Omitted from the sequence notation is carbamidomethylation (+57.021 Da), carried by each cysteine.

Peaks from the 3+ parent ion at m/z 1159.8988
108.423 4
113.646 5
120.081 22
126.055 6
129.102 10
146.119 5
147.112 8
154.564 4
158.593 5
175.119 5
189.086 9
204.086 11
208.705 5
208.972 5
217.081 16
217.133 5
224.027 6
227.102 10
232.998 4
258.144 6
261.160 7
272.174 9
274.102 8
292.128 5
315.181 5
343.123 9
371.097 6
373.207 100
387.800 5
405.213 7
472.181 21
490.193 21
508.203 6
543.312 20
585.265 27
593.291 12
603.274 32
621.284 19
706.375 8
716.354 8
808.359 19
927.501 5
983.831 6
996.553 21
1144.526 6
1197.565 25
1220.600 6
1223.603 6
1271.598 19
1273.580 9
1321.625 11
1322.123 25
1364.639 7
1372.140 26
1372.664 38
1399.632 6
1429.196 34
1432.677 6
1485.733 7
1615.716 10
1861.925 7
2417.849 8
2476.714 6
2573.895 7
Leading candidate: SEGSFLLTTFPRPVTVEPMDQLDDEEGLPEK selected as M+1
ID confidence: strong
Mods: none; Chemical formula: C153H238N36O54S; Measured neutral mass: 3476.675 Da (M+1 peak)
Peaks accounted for:
120.081: imm F
129.102: y(1)-H2O+
147.112: y(1)+
189.086: a(2)+
217.081: b(2)+
227.102: int(EP)
258.144: y(2)-H2O+
261.160: int(FL)
274.102: b(3)+
292.128: int(GSF)
343.123: b(4)-H2O+
373.207: y(3)+
405.213: int(GSFL)
472.181: int(PMDQ)
490.193: b(5)-H2O+
508.203: b(5)+
543.312: y(5)+
585.265: int(PMDQL)
593.291: a(6)+
603.274: b(6)-H2O+
621.284: b(6)+
716.354: b(7)-H2O+
808.359: y(14)++
1144.526: y(10)+
1197.565: y(21)++
1223.603: b(22)++
1321.625: y(23)++
1322.123: y(23)++ 13C
1372.140: y(24)++
1615.716: y(14)+

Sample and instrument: Sample species: Homo sapiens. Experimental condition: method: strong cation exchange fractionation; extract: strong cation exchange peptide fraction; fraction: SCX fraction 5. Fragmentation mode: HCD.